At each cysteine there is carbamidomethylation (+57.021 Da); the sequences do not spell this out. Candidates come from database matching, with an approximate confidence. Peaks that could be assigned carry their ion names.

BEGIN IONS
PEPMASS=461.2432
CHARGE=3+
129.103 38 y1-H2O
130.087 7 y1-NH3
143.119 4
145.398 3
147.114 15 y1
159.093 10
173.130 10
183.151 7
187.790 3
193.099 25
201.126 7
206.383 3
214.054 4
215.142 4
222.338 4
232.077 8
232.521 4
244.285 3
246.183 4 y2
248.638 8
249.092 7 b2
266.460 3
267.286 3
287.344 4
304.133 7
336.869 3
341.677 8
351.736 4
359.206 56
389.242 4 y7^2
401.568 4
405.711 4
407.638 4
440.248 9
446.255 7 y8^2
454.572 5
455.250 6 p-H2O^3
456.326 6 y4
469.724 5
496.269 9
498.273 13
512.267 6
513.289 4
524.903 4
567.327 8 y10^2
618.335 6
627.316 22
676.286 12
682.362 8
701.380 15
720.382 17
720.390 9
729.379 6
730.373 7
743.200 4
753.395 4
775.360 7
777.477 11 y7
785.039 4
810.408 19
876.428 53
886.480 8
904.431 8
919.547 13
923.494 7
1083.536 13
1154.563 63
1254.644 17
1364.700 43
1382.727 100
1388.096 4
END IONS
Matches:
  TM[+15.9949]EINPSHPIVK - 90%
Chemical formula: C60H100N16O19S | Calculated monoisotopic mass: 1380.7071 Da | Precursor error: +0.5 ppm | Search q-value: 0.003 | From protein: Heat shock protein 90 (HSP-90, Q8I8Z4) | Protein positions: 592-603 | Neutral mass: 1380.708 Da | Order not shown by the fragments: T1-M2, E3-I4, P6-H8, P9-I10

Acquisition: The sample is from Diplonema papillatum. Recorded for this sample: strain: ATCC 50162; material: cells; medium: ocean salt medium with 1% horse serum and 0.04% yeast extract; time: late exponential phase. Protein digestion was performed with trypsin. Measured on LTQ Orbitrap Elite. Fragment peaks have been charge-reduced to 1+ wherever their charge could be determined.